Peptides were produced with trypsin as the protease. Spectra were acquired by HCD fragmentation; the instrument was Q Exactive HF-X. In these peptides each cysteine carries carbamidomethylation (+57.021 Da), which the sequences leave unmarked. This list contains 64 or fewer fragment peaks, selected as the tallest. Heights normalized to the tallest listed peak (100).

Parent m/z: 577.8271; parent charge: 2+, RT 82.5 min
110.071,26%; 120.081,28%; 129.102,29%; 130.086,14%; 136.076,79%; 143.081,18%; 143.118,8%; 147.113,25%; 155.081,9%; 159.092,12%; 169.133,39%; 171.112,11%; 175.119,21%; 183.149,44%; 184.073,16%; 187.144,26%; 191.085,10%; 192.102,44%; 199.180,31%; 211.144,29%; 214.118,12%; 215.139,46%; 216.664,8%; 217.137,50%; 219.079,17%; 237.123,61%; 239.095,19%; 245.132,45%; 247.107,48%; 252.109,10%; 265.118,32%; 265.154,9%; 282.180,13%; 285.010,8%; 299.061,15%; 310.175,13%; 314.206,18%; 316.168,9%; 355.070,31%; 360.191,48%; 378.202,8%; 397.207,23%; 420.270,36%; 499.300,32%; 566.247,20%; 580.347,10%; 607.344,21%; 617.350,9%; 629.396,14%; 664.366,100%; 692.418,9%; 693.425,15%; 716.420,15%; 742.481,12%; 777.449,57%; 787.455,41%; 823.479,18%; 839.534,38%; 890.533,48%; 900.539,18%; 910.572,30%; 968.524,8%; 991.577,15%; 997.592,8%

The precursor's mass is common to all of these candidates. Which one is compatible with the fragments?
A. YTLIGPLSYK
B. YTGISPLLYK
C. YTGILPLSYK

Answer: A
Matching b and y ions: 10 for A, 5 for B and 7 for C.

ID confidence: 99%
Marked peaks: y6 (664.366) | imm. Y (136.076) | a2 (237.123) | y7 (777.449) | y8 (890.533) | b2-H2O (247.107) | b3-H2O (360.191) | b2 (265.118) | y1-H2O (129.102) | y1 (147.113) | y3 (397.207) | y5 (607.344) | y9 (991.577) | y1-NH3 (130.086) | y2 (310.175) | b3 (378.202)